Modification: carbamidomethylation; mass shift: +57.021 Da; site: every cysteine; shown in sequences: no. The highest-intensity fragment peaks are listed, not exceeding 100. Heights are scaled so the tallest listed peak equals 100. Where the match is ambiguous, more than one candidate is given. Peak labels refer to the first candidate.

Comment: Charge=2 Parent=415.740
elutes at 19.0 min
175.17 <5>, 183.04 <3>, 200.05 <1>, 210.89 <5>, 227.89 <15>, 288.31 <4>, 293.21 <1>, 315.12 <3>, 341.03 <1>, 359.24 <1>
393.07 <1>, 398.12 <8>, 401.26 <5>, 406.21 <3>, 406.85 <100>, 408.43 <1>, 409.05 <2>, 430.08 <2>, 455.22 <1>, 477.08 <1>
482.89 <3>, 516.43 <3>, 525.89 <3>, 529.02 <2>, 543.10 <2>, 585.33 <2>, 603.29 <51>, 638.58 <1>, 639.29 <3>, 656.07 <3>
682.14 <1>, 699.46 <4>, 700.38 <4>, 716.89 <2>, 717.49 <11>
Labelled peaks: 175.17 y1; 227.89 b2; 288.31 y2; 315.12 b3; 401.26 y3; 406.85 prec-H2O^2; 516.43 y4; 543.10 b5; 585.33 y5-H2O; 603.29 y5; 639.29 b6-NH3; 699.46 y6-H2O; 717.49 y6
Assignment: INSDIIR
Reliability: 0.99
Mods: none | Formula: C35H63N11O12 | Share of listed intensity explained: 80% | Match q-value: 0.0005 | Protein: Small ribosomal subunit protein bS6 (rpsF, A0A2T5IIK8) | Measured neutral mass: 829.465 Da

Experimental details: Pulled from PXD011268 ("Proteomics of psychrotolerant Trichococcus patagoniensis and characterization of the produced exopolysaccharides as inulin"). The sample was prepared from Trichococcus patagoniensis. Sample conditions: strain: DSM 18806T; material: cells; treatment: growth at 30 °C; extract: French press lysate, in-gel tryptic digest; fraction: gel slice d. Cleaved with trypsin. Fragmentation: CID; instrument: LTQ Orbitrap. MS2 resolution: low (0.5 m/z tolerance).